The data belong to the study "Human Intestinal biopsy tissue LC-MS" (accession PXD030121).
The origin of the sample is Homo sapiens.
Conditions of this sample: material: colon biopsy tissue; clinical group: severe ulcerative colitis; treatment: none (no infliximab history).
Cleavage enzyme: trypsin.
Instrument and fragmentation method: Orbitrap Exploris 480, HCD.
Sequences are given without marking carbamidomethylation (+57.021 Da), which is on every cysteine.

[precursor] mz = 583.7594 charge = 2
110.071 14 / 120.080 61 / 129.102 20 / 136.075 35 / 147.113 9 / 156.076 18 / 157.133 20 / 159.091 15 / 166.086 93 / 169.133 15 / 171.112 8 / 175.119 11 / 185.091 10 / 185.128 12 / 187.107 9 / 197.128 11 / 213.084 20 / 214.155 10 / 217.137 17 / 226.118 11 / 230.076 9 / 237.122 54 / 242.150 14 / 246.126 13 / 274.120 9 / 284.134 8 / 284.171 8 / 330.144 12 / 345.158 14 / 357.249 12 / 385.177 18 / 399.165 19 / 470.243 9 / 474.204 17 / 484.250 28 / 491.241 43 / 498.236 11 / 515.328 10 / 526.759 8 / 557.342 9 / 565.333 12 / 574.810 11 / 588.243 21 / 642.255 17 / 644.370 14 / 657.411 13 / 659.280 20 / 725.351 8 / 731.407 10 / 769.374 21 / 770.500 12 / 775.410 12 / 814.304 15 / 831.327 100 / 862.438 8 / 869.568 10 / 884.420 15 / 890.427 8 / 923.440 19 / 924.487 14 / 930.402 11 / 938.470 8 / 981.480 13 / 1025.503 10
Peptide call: CLAENAGDVAF (prob. 0.99)
PTMs: only the fixed ones
Elemental formula: C49H75N13O18S
Precursor error: -2.7 ppm
Explained intensity: 39%
Protein's organism: Homo sapiens
Termini: one end was not made by the enzyme
Explained peaks:
120.080	immonium F
166.086	y1
237.122	y2
246.126	a2
274.120	b2
345.158	b3
474.204	b4
588.243	b5
642.255	b6-17
659.280	b6
814.304	b8-17
831.327	b8
930.402	b9